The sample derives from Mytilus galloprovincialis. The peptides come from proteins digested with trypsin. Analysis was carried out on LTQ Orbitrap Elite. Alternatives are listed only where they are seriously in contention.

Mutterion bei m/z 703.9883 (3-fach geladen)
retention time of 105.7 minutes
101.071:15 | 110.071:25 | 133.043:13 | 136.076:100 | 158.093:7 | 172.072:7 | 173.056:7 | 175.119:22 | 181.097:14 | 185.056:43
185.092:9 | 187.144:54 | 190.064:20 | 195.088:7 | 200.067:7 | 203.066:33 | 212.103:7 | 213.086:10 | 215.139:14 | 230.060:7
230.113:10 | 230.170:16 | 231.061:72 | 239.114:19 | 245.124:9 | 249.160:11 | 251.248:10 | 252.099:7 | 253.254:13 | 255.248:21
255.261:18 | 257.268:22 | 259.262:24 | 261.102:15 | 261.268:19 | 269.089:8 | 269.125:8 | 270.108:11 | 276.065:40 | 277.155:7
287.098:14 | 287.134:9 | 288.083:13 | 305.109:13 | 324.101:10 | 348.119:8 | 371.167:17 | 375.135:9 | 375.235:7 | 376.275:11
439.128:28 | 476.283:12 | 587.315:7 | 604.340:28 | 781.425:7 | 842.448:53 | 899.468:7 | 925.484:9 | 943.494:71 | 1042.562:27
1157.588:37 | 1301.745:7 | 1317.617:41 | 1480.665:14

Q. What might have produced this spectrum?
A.
- DDGQTLYC[Carbamidomethyl]DVTHTQTLSR - confident

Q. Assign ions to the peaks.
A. [(175.119, "y1"), (375.235, "y3"), (476.283, "y4"), (604.340, "y5"), (842.448, "y7"), (943.494, "y8"), (1042.562, "y9"), (1157.588, "y10"), (1317.617, "y11"), (231.061, "b2"), (288.083, "b3"), (158.093, "y1-NH3"), (245.124, "y2-NH3"), (587.315, "y5-NH3"), (925.484, "y8-H2O"), (203.066, "a2"), (173.056, "internal-DG"), (187.144, "internal-TL-CO"), (212.103, "internal-QT-H2O"), (215.139, "internal-TL"), (230.113, "internal-QT"), (239.114, "internal-TH"), (249.160, "internal-LY-CO"), (269.125, "internal-GQT-H2O"), (276.065, "internal-C[Carbamidomethyl]D"), (277.155, "internal-LY"), (287.134, "internal-GQT"), (324.101, "internal-YC[Carbamidomethyl]"), (375.135, "internal-C[Carbamidomethyl]DV"), (439.128, "internal-YC[Carbamidomethyl]D"), (101.071, "Q immonium"), (110.071, "H immonium"), (133.043, "C(cam) immonium"), (136.076, "Y immonium")]

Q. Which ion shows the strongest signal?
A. m/z 136.076 = Y immonium; the immonium ion of tyrosine.